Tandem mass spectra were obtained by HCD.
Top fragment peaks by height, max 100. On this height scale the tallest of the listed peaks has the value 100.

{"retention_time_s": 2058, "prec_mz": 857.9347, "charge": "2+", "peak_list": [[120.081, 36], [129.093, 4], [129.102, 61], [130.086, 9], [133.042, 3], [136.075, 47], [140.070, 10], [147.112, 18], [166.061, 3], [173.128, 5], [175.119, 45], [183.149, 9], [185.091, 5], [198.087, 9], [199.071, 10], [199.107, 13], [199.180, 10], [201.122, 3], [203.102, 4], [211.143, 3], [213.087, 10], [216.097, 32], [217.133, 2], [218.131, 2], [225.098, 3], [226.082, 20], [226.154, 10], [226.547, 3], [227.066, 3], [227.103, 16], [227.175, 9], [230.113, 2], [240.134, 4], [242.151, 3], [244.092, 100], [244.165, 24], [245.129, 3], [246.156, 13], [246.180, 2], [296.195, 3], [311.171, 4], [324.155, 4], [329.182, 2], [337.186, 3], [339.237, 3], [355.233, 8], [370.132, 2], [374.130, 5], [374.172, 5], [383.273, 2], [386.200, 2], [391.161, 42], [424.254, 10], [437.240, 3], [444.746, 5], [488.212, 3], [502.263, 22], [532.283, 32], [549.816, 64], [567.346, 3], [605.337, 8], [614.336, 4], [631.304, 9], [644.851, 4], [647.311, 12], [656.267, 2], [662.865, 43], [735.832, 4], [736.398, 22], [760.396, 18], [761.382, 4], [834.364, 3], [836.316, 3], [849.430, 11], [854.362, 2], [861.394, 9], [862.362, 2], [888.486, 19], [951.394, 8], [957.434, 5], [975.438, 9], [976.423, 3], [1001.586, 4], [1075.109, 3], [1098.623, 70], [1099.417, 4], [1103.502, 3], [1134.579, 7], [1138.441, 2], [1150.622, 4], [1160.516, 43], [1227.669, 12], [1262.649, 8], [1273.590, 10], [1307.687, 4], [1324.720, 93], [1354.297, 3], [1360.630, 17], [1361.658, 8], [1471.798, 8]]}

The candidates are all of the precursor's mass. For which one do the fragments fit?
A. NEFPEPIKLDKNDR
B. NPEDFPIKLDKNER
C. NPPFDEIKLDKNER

Candidate A: NEFPEPIKLDKNDR.

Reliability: high, 90%
Marked peaks: 175.12 is y1, 532.28 is y4, 647.31 is y5, 760.40 is y6, 888.49 is y7, 444.75 is y7++, 1098.62 is y9, 549.82 is y9++, 1227.67 is y10, 614.34 is y10++, 1324.72 is y11, 662.87 is y11++, 1471.80 is y12, 736.40 is y12++, 244.09 is b2, 391.16 is b3, 488.21 is b4, 605.34 is y10-H2O++, 1307.69 is y11-NH3, 226.08 is b2-H2O, 227.07 is b2-NH3, 374.13 is b3-NH3, 216.10 is a2, 849.43 is precursor-NH3++, 183.15 is int(PI-CO), 199.11 is int(PE-CO), 211.14 is int(PI), 217.13 is int(FP-CO), 227.10 is int(PE), 245.13 is int(FP), 324.16 is int(PEP), 339.24 is int(PIK), 374.17 is int(EFP), 437.24 is int(PEPI), 567.35 is int(PIKLD), 120.08 is F immonium